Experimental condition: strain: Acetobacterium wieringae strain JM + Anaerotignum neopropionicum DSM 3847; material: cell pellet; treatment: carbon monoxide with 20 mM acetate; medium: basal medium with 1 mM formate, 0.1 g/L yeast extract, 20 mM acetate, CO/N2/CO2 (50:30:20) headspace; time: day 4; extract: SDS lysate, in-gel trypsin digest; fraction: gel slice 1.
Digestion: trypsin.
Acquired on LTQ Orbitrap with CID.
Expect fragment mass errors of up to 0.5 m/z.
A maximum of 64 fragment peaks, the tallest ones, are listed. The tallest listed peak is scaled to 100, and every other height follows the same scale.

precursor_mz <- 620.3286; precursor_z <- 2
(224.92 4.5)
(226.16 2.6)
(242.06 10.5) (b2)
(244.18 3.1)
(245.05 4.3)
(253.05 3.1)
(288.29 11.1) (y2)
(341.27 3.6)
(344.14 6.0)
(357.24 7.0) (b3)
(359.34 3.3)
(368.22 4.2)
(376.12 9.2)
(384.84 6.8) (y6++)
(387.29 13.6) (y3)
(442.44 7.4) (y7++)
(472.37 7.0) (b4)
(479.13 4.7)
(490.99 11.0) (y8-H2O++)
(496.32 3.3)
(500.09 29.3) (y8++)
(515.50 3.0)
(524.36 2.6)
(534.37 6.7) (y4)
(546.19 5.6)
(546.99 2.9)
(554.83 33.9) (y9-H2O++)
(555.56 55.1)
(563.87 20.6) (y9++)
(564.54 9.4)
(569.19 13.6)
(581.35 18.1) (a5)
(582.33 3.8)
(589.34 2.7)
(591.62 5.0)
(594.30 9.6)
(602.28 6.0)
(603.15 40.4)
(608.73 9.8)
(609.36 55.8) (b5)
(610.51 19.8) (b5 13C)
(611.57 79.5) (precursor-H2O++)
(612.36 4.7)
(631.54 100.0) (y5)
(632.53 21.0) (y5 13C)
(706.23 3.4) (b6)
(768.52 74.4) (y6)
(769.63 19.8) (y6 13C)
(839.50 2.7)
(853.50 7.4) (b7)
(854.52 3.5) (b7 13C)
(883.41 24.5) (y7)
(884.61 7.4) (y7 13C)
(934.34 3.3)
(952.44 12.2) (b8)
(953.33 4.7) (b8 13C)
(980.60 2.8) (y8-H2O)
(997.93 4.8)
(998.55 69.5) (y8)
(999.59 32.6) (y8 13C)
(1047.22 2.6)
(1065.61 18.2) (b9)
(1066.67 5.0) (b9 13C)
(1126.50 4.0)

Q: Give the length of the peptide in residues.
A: 10 residues long.

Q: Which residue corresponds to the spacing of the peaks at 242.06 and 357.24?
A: With a residue mass of 115.03, aspartate (D) matches the gap of 115.18.

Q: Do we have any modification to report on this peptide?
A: No modifications to list.

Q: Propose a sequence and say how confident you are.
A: IQDDHPFVIR 99%